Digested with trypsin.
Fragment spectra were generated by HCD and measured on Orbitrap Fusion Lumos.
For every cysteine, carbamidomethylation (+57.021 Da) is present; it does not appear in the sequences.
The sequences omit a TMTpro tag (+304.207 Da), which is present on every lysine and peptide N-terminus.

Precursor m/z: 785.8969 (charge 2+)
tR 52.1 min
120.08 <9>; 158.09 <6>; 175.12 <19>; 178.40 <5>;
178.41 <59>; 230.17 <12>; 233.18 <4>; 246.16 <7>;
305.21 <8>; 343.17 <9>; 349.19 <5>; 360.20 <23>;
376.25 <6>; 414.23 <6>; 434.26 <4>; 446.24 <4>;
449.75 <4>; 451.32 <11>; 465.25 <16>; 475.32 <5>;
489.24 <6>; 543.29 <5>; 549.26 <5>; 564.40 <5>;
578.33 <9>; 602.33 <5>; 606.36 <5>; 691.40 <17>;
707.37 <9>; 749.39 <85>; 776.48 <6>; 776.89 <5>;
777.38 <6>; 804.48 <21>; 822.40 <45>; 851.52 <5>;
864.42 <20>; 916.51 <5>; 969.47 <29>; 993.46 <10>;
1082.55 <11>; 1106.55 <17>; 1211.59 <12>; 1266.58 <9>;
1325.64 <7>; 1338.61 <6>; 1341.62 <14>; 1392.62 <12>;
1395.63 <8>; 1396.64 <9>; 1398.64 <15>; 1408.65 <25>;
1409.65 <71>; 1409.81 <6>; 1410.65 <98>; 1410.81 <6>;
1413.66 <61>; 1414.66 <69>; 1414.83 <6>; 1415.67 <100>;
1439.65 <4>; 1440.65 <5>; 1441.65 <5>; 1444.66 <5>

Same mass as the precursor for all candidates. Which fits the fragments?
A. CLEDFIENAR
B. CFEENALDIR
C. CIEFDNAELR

A fits best.

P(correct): 0.99
Identified fragments:
m/z 175.12: y1
m/z 246.16: y2
m/z 360.20: y3
m/z 489.24: y4
m/z 602.33: y5
m/z 749.39: y6
m/z 864.42: y7
m/z 993.46: y8
m/z 1106.55: y9
m/z 465.25: b1
m/z 578.33: b2
m/z 707.37: b3
m/z 822.40: b4
m/z 969.47: b5
m/z 1082.55: b6
m/z 1211.59: b7
m/z 1325.64: b8
m/z 158.09: y1-NH3
m/z 343.17: y3-NH3
m/z 776.89: p-H2O^2+
m/z 777.38: p-NH3^2+
m/z 120.08: imm. F
m/z 305.21: cleaved tag